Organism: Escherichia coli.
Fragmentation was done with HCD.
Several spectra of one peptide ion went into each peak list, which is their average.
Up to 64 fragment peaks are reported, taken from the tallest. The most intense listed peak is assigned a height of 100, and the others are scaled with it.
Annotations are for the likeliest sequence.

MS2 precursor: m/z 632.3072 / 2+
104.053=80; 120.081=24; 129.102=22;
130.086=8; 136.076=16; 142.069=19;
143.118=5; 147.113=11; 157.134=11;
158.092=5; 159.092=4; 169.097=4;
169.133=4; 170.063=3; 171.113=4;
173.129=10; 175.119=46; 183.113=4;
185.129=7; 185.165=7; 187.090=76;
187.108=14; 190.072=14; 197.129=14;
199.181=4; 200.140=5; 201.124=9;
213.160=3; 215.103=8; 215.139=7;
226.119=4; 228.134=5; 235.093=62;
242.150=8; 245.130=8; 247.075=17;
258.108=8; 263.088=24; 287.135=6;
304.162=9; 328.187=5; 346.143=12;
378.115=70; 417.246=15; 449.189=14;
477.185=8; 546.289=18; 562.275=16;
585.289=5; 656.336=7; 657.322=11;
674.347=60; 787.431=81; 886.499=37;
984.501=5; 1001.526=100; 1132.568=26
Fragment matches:
- y1, 175.119
- y2, 304.162
- y3, 417.246
- y4, 546.289
- y5, 674.347
- y6, 787.431
- y7, 886.499
- y8, 1001.526
- y9, 1132.568
- b2, 263.088
- b3, 378.115
- b4, 477.185
- y1-NH3, 158.092
- y2-NH3, 287.135
- y5-H2O, 656.336
- y5-NH3, 657.322
- y8-NH3, 984.501
- a2, 235.093
- a4, 449.189
- internal VI-CO, 185.165
- internal DV-CO, 187.108
- internal VI, 213.160
- internal DV, 215.103
- internal IQ, 242.150
- internal MD, 247.075
- internal QE, 258.108
- internal DVI, 328.187
- internal MDV, 346.143
- immonium M, 104.053
ID: MMDVIQEIER, 99%
Explained intensity: 70%; Bonds covered: 9 of 9; From protein: Protein phosphatase CheZ (cheZ, P0A9H9); Protein positions: 152-161; Order taken from the database: none